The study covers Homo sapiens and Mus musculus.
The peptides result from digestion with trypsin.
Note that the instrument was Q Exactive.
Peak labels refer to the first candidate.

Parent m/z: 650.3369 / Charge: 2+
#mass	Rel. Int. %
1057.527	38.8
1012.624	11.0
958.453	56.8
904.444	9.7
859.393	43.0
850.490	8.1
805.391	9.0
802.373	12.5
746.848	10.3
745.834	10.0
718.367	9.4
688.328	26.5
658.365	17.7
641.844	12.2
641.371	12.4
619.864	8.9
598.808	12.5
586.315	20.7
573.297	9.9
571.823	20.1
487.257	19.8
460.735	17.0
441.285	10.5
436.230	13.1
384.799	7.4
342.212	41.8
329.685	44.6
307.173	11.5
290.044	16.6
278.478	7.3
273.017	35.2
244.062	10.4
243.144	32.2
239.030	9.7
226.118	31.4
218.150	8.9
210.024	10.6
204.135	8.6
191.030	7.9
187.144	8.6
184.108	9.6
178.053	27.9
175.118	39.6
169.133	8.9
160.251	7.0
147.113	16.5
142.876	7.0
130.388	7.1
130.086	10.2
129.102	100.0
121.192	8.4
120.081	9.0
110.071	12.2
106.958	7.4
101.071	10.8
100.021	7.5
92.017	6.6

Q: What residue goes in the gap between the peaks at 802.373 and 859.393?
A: Delta = 57.020; match: glycine (G) (residue mass 57.021).

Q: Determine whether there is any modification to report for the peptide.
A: Modifications to report: none.

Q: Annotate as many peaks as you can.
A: 175.118 = y1 | 688.328 = y6 | 802.373 = y7 | 859.393 = y8 | 958.453 = y9 | 1057.527 = y10 | 243.144 = b2 | 342.212 = b3 | 441.285 = b4 | 226.118 = b2-NH3

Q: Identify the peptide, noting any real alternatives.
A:
- NKVVGNPCPICR: confident, 99%

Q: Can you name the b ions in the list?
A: b2, b3 and b4.

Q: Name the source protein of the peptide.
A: Small ribosomal subunit protein mS40 (MRPS18B, Q9Y676, Homo sapiens), residues 98 to 109.